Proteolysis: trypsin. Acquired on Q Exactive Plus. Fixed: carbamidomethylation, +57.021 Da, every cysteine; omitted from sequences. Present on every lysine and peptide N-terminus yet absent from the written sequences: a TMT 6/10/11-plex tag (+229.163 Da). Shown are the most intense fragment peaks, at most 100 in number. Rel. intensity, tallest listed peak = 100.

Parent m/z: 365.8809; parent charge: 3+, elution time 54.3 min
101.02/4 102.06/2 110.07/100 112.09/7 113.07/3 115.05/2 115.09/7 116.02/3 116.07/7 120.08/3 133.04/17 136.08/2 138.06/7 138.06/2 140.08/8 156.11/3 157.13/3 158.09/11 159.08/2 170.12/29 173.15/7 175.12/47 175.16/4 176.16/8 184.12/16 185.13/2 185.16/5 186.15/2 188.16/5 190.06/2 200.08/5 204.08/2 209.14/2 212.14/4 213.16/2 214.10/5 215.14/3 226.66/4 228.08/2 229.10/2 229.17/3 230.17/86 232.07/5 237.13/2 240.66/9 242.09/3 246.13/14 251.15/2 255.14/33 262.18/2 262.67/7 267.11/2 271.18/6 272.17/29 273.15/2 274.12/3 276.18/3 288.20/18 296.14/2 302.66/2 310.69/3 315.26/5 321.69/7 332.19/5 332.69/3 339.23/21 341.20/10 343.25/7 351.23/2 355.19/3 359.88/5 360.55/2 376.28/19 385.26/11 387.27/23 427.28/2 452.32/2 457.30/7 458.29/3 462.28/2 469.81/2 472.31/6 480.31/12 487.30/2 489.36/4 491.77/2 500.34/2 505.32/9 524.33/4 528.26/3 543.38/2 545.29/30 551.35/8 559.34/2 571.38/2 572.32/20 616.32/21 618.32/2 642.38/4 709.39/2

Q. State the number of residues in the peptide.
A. Residue count: 7.

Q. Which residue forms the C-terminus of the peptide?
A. R, that is, arginine.

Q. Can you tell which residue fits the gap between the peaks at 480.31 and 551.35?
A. The distance between the peaks is 71.04, which fits the residue mass of alanine (A), 71.04.

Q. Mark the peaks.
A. {"175.12": "y1 +R", "272.17": "y2 +P", "385.26": "y3 +L", "545.29": "y4 +C", "273.15": "y4++", "616.32": "y5 +A", "184.12": "b1++ +H", "480.31": "b2 +L", "240.66": "b2++", "551.35": "b3 +A", "276.18": "b3++", "158.09": "y1-NH3", "255.14": "y2-NH3", "528.26": "y4-NH3", "339.23": "a1", "452.32": "a2", "157.13": "internal-LA-CO", "185.13": "internal-LA", "232.07": "internal-AC", "246.13": "internal-CL-CO", "274.12": "internal-CL", "110.07": "imm H", "112.09": "imm R-NH3", "133.04": "imm C(cam)", "230.17": "cleaved tag"}

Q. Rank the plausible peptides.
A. HLACLPR
Estimated confidence: very high, 99%